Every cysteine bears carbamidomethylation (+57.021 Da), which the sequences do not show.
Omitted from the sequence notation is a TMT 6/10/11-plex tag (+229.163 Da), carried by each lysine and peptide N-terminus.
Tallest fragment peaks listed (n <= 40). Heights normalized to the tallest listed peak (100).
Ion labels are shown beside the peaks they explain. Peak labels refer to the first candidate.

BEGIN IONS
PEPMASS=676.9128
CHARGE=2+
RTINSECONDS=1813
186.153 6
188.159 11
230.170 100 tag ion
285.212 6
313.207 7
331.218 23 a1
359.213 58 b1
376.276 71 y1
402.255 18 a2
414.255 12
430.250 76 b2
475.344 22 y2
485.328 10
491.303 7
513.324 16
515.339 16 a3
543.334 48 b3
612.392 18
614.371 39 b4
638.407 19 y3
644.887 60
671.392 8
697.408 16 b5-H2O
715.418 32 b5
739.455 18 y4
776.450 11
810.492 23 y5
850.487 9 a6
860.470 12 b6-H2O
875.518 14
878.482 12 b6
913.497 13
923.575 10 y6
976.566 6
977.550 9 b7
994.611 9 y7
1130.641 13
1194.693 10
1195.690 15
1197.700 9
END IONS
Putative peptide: EAIATYVK
Estimated confidence: 99%
Modifications: only the fixed ones
Calculated mass: 1351.8117 Da
Backbone bonds with an ion: 7 of 7
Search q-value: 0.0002
Protein: Similar to SCO cytochrome oxidase deficient homolog 1 (Yeast) (Predicted) (Sco1, A6HFH6)
Residues: 194-201
Organism: Rattus norvegicus
Observed mass: 1351.811 Da

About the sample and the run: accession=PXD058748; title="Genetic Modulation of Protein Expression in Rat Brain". The sample was obtained from Rattus norvegicus. The sample: material: whole brain. The protease used was trypsin. Note that the data were acquired on Orbitrap Fusion with HCD fragmentation.